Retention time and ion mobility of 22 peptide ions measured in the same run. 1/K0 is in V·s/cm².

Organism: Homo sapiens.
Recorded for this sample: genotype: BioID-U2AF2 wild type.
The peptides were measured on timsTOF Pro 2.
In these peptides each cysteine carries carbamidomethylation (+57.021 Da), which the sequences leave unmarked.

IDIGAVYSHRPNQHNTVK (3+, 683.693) RT 40.7 min; 1/K0 = 0.953
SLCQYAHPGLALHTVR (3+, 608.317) RT 52.6 min; 1/K0 = 0.922
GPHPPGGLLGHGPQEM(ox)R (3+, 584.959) RT 36.3 min; 1/K0 = 0.927
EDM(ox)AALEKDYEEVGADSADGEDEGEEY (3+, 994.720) RT 67.8 min; 1/K0 = 1.029
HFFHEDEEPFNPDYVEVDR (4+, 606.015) RT 67.5 min; 1/K0 = 0.946
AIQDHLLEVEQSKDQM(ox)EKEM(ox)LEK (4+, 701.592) RT 52.7 min; 1/K0 = 0.957
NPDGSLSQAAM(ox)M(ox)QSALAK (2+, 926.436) RT 49.4 min; 1/K0 = 1.142
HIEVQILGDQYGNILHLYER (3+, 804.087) RT 85.0 min; 1/K0 = 1.069
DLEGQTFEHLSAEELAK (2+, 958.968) RT 70.7 min; 1/K0 = 1.191
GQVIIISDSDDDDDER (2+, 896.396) RT 56.5 min; 1/K0 = 1.125
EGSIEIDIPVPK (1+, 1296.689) RT 76.0 min; 1/K0 = 1.421
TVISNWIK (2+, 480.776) RT 61.9 min; 1/K0 = 0.836
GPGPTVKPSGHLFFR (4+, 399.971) RT 52.2 min; 1/K0 = 0.773
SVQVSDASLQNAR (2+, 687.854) RT 42.0 min; 1/K0 = 0.991
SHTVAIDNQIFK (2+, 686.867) RT 52.5 min; 1/K0 = 1.004
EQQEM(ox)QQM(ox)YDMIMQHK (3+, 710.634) RT 47.3 min; 1/K0 = 0.952
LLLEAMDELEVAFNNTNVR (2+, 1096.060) RT 102.5 min; 1/K0 = 1.253
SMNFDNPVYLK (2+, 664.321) RT 65.4 min; 1/K0 = 0.985
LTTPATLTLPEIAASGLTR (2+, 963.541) RT 90.3 min; 1/K0 = 1.194
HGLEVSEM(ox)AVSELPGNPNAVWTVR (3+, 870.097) RT 78.4 min; 1/K0 = 1.002
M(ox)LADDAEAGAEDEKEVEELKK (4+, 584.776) RT 51.7 min; 1/K0 = 0.884
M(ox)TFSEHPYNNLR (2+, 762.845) RT 39.6 min; 1/K0 = 1.049